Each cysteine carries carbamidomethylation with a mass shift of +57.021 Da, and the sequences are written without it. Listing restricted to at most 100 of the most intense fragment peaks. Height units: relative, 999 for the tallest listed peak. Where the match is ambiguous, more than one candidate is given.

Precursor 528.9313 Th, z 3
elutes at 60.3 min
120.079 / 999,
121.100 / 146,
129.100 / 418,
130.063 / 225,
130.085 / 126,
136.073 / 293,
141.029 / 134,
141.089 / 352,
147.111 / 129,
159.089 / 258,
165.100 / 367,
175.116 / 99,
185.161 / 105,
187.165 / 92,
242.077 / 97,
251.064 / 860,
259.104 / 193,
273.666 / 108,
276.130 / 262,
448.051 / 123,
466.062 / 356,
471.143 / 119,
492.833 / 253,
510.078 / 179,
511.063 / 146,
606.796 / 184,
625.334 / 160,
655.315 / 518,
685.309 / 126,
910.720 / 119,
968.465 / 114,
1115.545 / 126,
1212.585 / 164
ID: FQPPFDEVALHER (almost certain, 99%)
Chemical formula: C73H105N19O21
Calculated mass: 1583.7732 Da
Mass error: -0.7 ppm
Cleavages seen: 6 of 12
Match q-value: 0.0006
Precursor neutral mass: 1583.772 Da
Residues whose order the peaks leave open: F1-Q2, D6-V8, A9-E12
Ion assignments:
- 175.116: y1
- 625.334: y5
- 968.465: y8
- 1115.545: y9
- 1212.585: y10
- 606.796: y10 2+
- 655.315: y11 2+
- 276.130: b2
- 259.104: b2-NH3
- 685.309: internal-PPFDEV
- 120.079: Imm-F

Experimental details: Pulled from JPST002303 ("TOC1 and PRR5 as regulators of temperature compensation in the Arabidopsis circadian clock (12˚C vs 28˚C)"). Organism(s): Arabidopsis thaliana. Digest: trypsin. Precursors were fragmented using HCD; instrument: Orbitrap Exploris 480.